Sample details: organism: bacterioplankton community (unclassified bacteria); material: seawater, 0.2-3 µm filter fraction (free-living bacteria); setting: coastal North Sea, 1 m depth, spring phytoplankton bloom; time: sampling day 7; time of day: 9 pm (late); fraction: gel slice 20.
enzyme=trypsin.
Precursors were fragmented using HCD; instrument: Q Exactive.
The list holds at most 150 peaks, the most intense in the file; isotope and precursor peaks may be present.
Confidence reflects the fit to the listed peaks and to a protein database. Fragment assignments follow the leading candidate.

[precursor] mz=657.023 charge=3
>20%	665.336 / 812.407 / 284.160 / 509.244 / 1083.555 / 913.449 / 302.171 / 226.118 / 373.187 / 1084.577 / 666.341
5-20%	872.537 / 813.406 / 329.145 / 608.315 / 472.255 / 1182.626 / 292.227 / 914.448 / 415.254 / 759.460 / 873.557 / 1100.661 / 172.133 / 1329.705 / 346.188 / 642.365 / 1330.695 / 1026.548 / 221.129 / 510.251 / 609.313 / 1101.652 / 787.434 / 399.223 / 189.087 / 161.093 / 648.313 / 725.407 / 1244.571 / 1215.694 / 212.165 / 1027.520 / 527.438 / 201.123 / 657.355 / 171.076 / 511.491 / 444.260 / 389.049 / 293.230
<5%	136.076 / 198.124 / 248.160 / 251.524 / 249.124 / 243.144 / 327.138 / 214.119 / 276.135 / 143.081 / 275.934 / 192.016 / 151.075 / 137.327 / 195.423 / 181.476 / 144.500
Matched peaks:
y4 509.244
y5 +V 608.315
y6 +G 665.336
y7 +F 812.407
y8 +T 913.449
y9 +L 1026.548
y10 +G 1083.555
y11 +V 1182.626
y12 +F 1329.705
b2 +ST 189.087
b3 +I 302.171
b4 +L 415.254
b7 +PQF 787.434
y6-NH3 648.313
b2-H2O 171.076
b3-H2O 284.160
a2 161.093
int PQ-CO 198.124
int TF-CO 221.129
int PQ 226.118
int TF 249.124
int QF 276.135
int PQF 373.187
int PQFV 472.255
int PQFVGL 642.365
Y immonium 136.076
y4 iso1 510.251
y5 iso1 609.313
y6 iso1 666.341
y7 iso1 813.406
y8 iso1 914.448
Candidate peptides:
* STILPQFVGLTFGVYNGR, probability 0.99
Calculated monoisotopic mass: 1968.0469 Da
Share of listed intensity explained: 69%
Cleavages seen: 12 of 17
Order taken from the database: S1-T2, P5-Q6, Y15-R18